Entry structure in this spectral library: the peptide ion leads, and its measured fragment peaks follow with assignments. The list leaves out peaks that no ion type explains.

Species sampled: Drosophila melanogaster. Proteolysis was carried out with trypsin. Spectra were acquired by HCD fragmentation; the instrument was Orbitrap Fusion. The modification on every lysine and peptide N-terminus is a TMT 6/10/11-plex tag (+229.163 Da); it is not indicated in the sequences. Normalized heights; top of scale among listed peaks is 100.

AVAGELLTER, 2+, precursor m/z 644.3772
158.09; 8.90 "y(1)-NH3"
175.12; 71.70 "y(1)"
203.10; 5.79 "internal TE-CO"
230.17; 81.22 "intact tag"
231.10; 10.04 "internal TE"
258.11; 4.35 "internal AGE"
273.21; 28.57 "a(1)"
287.14; 8.03 "y(2)-NH3"
300.16; 4.44 "internal GEL"
301.21; 54.35 "b(1)"
304.16; 7.32 "y(2)"
357.18; 3.44 "internal VAGE"
371.19; 6.34 "internal AGEL"
372.28; 12.98 "a(2)"
388.18; 13.10 "y(3)-NH3"
400.28; 35.28 "b(2)"
405.21; 6.91 "y(3)"
443.32; 3.39 "a(3)"
471.31; 21.07 "b(3)"
501.27; 4.60 "y(4)-NH3"
518.29; 5.38 "y(4)"
528.33; 14.83 "b(4)"
629.38; 15.38 "a(5)"
631.38; 28.52 "y(5)"
635.37; 9.83 "precursor-H2O++"
657.38; 100.00 "b(5)"
742.47; 8.34 "a(6)"
770.46; 78.00 "b(6)"
817.44; 17.93 "y(7)"
855.55; 3.59 "a(7)"
883.55; 25.43 "b(7)"
888.48; 38.15 "y(8)"
966.58; 7.11 "b(8)-H2O"
984.59; 7.52 "b(8)"
987.55; 38.87 "y(9)"
1113.63; 4.32 "b(9)"
Confidence in the match: very strong

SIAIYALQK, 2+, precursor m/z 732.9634
136.08; 4.30 "imm Y"
230.17; 100.00 "intact tag"
289.21; 13.81 "a(1)"
317.20; 53.07 "b(1)"
348.19; 7.58 "internal AIY"
376.28; 47.60 "y(1)"
402.29; 22.79 "a(2)"
412.28; 5.24 "b(2)-H2O"
419.23; 5.43 "internal AIYA"
430.29; 44.36 "b(2)"
473.33; 11.53 "a(3)"
487.31; 7.55 "y(2)-NH3"
501.32; 90.73 "b(3)"
504.33; 33.55 "y(2)"
586.41; 11.94 "a(4)"
614.41; 63.02 "b(4)"
617.42; 29.16 "y(3)"
688.46; 35.31 "y(4)"
749.48; 6.88 "a(5)"
777.47; 43.01 "b(5)"
820.51; 3.46 "a(6)"
848.51; 43.08 "b(6)"
851.52; 45.71 "y(5)"
961.59; 17.80 "b(7)"
964.60; 17.77 "y(6)"
1035.64; 21.44 "y(7)"
1089.65; 6.71 "b(8)"
1148.72; 7.26 "y(8)"
Confidence in the match: very strong

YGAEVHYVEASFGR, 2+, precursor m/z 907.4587
120.08; 5.24 "imm F"
136.08; 5.96 "imm Y"
158.09; 7.78 "y(1)-NH3"
175.12; 24.56 "y(1)"
215.11; 4.59 "y(2)-NH3"
230.17; 100.00 "intact tag"
237.13; 4.24 "internal VH"
273.13; 5.37 "internal HY-CO"
301.13; 7.97 "internal HY"
362.18; 6.65 "y(3)-NH3"
365.24; 15.80 "a(1)"
379.21; 4.75 "y(3)"
393.23; 17.88 "b(1)"
400.20; 8.83 "internal VHY"
450.25; 13.84 "b(2)"
466.24; 8.97 "y(4)"
493.30; 10.31 "a(3)"
521.29; 18.59 "b(3)"
525.27; 17.11 "b(7)++"
529.24; 7.51 "internal EVHY"
537.28; 30.59 "y(5)"
622.34; 16.61 "a(4)"
639.32; 7.39 "b(9)++"
639.82; 7.90 "b(9)++ isotope"
650.33; 59.72 "b(4)"
666.32; 8.40 "y(6)"
721.41; 8.88 "a(5)"
749.40; 49.71 "b(5)"
765.39; 8.89 "y(7)"
858.47; 7.09 "a(6)"
886.46; 17.25 "b(6)"
928.45; 17.64 "y(8)"
1049.53; 9.10 "b(7)"
1065.51; 16.94 "y(9)"
1164.58; 10.35 "y(10)"
1165.58; 11.75 "y(10) isotope"
1293.62; 4.69 "y(11)"
1294.62; 5.33 "y(11) isotope"
1421.68; 12.51 "y(13)"
1422.68; 14.69 "y(13) isotope"
Confidence in the match: very strong

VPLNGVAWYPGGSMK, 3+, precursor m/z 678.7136
136.08; 20.98 "imm Y"
155.08; 5.21 "internal PG"
159.09; 57.91 "imm W"
212.10; 3.93 "internal PGG"
230.17; 34.64 "intact tag"
258.12; 4.99 "internal AW"
301.24; 8.20 "a(1)"
329.24; 25.12 "b(1)"
376.28; 29.59 "y(1)"
403.23; 17.48 "y(6)++"
507.32; 11.05 "y(2)"
539.38; 8.54 "b(3)"
552.31; 3.22 "internal PLNGVA"
594.35; 7.99 "y(3)"
651.37; 15.17 "y(4)"
653.42; 7.35 "b(4)"
708.39; 35.99 "y(5)"
710.44; 42.04 "b(5)"
781.51; 8.09 "a(6)"
787.43; 4.03 "y(6)-H2O"
805.44; 100.00 "y(6)"
809.51; 23.18 "b(6)"
852.55; 4.64 "a(7)"
880.55; 57.91 "b(7)"
968.51; 6.30 "y(7)"
1038.63; 4.81 "a(8)"
1066.63; 8.26 "b(8)"
1067.63; 8.84 "b(8) isotope"
Confidence in the match: very strong

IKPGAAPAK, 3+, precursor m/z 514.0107
230.17; 100.00 "intact tag"
272.69; 6.33 "y(3)++"
315.26; 11.51 "a(1)"
343.25; 18.55 "b(1)"
350.76; 16.77 "b(2)++"
376.28; 46.41 "y(1)"
427.80; 7.99 "b(4)++"
447.31; 11.71 "y(2)"
463.32; 21.84 "b(5)++"
498.83; 19.79 "b(6)++"
544.37; 50.14 "y(3)"
599.39; 17.04 "y(8)++"
615.40; 13.38 "y(4)"
700.51; 9.15 "b(2)"
743.46; 6.00 "y(6)"
840.51; 34.66 "y(7)"
925.62; 7.59 "b(5)"
996.66; 8.76 "b(6)"
Confidence in the match: very strong

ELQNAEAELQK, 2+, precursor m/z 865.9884
201.09; 3.21 "internal AE"
230.17; 100.00 "intact tag"
242.15; 3.66 "internal LQ"
331.22; 30.00 "a(1)"
359.21; 75.65 "b(1)"
376.27; 47.08 "y(1)"
444.30; 12.84 "a(2)"
472.30; 38.38 "b(2)"
486.32; 2.80 "y(2)-H2O"
487.31; 6.19 "y(2)-NH3"
504.33; 30.83 "y(2)"
572.36; 10.56 "a(3)"
600.35; 37.16 "b(3)"
617.42; 33.47 "y(3)"
686.40; 7.35 "a(4)"
714.40; 32.25 "b(4)"
728.45; 3.17 "y(4)-H2O"
746.46; 17.37 "y(4)"
757.44; 8.48 "a(5)"
785.43; 23.25 "b(5)"
817.50; 27.18 "y(5)"
856.98; 4.49 "precursor-H2O++"
857.48; 16.29 "precursor-NH3++"
857.98; 23.27 "precursor-NH3++ isotope"
886.48; 7.40 "a(6)"
897.45; 3.62 "b(6)-NH3"
914.48; 34.37 "b(6)"
928.53; 3.34 "y(6)-H2O"
946.54; 16.74 "y(6)"
957.52; 2.99 "a(7)"
985.51; 19.52 "b(7)"
1017.58; 14.20 "y(7)"
1086.56; 6.24 "a(8)"
1097.53; 2.95 "b(8)-NH3"
1114.55; 28.84 "b(8)"
1131.62; 13.79 "y(8)"
1227.64; 10.70 "b(9)"
1228.64; 13.24 "b(9) isotope"
1242.65; 5.33 "y(9)-NH3"
1259.68; 6.89 "y(9)"
1260.68; 7.58 "y(9) isotope"
1355.69; 4.91 "b(10)"
1372.76; 6.25 "y(10)"
1373.77; 9.49 "y(10) isotope"
Confidence in the match: very strong